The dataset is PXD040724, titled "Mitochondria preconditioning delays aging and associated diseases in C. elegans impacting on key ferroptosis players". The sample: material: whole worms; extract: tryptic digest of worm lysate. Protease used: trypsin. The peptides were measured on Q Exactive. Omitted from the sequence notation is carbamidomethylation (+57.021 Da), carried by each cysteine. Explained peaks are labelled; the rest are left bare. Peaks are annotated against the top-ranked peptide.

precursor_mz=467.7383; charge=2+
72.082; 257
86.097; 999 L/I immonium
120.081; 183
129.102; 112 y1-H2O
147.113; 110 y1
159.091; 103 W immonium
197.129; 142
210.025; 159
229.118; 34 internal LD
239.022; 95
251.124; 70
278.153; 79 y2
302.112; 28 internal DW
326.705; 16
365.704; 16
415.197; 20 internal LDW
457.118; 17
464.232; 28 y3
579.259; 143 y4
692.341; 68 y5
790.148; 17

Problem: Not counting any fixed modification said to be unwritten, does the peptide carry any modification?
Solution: Nope.

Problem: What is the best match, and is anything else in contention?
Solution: ELLDWMK
Posterior probability: 0.99
Close rivals: none

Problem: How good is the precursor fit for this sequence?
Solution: The theoretical m/z is 467.7388, which gives an error of -1.0 ppm.